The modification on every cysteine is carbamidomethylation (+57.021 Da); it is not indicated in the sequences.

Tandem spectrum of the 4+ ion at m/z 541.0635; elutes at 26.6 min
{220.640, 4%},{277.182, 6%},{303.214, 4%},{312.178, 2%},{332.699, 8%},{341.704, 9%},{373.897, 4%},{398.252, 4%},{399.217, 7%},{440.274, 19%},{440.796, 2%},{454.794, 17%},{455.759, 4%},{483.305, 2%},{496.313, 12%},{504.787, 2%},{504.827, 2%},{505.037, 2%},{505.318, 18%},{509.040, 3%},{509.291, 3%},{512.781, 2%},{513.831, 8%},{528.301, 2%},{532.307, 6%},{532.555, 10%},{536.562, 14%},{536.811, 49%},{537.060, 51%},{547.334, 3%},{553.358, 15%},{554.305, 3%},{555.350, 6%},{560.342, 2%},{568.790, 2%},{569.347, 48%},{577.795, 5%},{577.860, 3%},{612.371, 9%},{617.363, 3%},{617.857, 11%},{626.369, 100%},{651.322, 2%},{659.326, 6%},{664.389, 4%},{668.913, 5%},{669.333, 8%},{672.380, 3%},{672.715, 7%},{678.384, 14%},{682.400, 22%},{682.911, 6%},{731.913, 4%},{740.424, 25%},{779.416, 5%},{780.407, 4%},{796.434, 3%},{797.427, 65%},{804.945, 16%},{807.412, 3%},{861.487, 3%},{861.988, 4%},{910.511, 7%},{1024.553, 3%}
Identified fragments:
303.214 y2 +RK
440.274 y3 +H
220.640 y3(2+)
553.358 y4 +L
277.182 y4(2+)
682.400 y5 +E
341.704 y5(2+)
797.427 y6 +D
399.217 y6(2+)
910.511 y7 +I
455.759 y7(2+)
1024.553 y8 +N
512.781 y8(2+)
398.252 b7(2+)
454.794 b8(2+) +I
505.318 b9(2+) +T
569.347 b10(2+) +Q
626.369 b11(2+) +N
682.911 b12(2+) +I
740.424 b13(2+) +D
804.945 b14(2+) +E
861.487 b15(2+) +L
672.380 b17(3+) +HR
664.389 y5-H2O
332.699 y5-H2O(2+)
779.416 y6-H2O
780.407 y6-NH3
496.313 b9-H2O(2+)
560.342 b10-H2O(2+)
617.363 b11-H2O(2+)
617.857 b11-NH3(2+)
731.913 b13-NH3(2+)
796.434 b14-NH3(2+)
536.562 precursor-H2O(4+)
536.811 precursor-NH3(4+)
537.060 precursor-NH3(4+)+i
672.715 b17(3+)+i
861.988 b15(2+)+i
Leading candidate: QGRRVVVITQNIDELHRK [0.99]
Elemental formula: C92H161N33O27
Calculated mass: 2160.2240 Da
Intensity explained: 83%
Cleavages seen: 11 of 17
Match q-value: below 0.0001
Precursor neutral mass: 2160.225 Da

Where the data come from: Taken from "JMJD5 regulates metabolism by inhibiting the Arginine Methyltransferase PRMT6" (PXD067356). The study covers Homo sapiens and Mus musculus. Sample conditions: genotype: JMJD5 catalytically dead mutant. The proteins were cleaved with trypsin. The mass spectrometer used was Orbitrap Fusion Lumos, with HCD as the fragmentation method.